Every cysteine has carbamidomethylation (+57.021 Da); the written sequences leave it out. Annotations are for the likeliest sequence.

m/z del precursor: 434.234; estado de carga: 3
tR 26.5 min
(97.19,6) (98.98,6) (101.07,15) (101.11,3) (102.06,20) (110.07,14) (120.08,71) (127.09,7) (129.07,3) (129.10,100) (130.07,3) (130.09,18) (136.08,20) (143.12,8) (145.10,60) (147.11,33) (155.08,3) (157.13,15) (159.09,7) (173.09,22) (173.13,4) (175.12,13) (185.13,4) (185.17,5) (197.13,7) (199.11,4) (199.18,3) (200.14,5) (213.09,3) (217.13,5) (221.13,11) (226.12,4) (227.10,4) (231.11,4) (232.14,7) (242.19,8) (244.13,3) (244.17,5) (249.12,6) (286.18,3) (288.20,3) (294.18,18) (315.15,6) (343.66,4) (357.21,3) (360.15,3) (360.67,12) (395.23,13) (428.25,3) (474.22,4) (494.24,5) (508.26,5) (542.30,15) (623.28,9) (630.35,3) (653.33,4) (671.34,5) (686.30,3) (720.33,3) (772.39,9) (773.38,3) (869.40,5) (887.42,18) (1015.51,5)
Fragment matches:
| m/z | ion |
|---|---|
| 101.11 | imm. K |
| 102.06 | imm. E |
| 120.08 | imm. F |
| 129.10 | y1-H2O |
| 130.09 | y1-NH3 |
| 145.10 | a2 |
| 147.11 | y1 |
| 155.08 | b2-H2O |
| 157.13 | internal AI-CO |
| 173.09 | b2 |
| 185.13 | internal AI |
| 221.13 | internal FT-CO |
| 231.11 | internal FT-H2O |
| 242.19 | internal IK |
| 244.13 | internal KN[Deamidated] |
| 249.12 | internal FT |
| 286.18 | b3 |
| 294.18 | y2 |
| 357.21 | internal IKN[Deamidated] |
| 395.23 | y3 |
| 428.25 | internal AIKN[Deamidated] |
| 474.22 | internal KN[Deamidated]TE |
| 508.26 | y8 2+ |
| 542.30 | y4 |
| 630.35 | b6 |
| 653.33 | y5-H2O |
| 671.34 | y5 |
| 772.39 | y6 |
| 869.40 | y7-H2O |
| 887.42 | y7 |
| 1015.51 | y8 |
Possible identities:
1) TAIKN[Deamidated]TEFTFK, 0.99
Matched intensity: 70% | Bond coverage: 9 of 10 | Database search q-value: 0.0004 | From protein: Fatty acid-binding protein, muscle (P41509) | Observed mass: 1299.680 Da

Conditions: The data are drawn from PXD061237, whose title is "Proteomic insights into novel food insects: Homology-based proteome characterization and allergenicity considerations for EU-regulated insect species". Six edible insect species were profiled by nanoflow LC-MS/MS to build homology-based protein databases and detect allergens. The design compares species rather than treatments. The sample was digested using trypsin. MS used: Q Exactive HF.